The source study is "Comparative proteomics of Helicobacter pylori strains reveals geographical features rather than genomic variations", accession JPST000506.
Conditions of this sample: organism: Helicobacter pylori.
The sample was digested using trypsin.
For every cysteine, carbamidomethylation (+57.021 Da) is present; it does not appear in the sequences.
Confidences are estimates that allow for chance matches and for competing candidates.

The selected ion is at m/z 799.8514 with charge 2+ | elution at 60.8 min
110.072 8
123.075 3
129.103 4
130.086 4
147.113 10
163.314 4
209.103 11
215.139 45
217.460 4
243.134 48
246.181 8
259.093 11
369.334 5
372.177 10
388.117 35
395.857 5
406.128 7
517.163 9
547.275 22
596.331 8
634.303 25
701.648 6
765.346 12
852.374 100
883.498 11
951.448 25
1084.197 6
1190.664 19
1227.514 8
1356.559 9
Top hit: LEEEM(ox)VSMSGDEVK (prob. 0.99)
PTMs: oxidation on M5
Molecular formula: C64H107N15O28S2
Calculated monoisotopic mass: 1597.6851 Da
Precursor error: +1.9 ppm
Precursor neutral mass: 1597.688 Da
Residues whose order the peaks leave open: L1-E2, E4-M5, G10-E12
Fragment matches: 852.374 -> y8, 243.134 -> b2, 215.139 -> a2, 388.117 -> internal EEM(ox)-H2O, 634.303 -> y6, 951.448 -> y9, 547.275 -> y5, 765.346 -> y7, 259.093 -> internal EE, 147.113 -> y1, 372.177 -> b3, 1356.559 -> y12, 246.181 -> y2, 1227.514 -> y11, 406.128 -> internal EEM(ox), 130.086 -> y1-NH3, 129.103 -> y1-H2O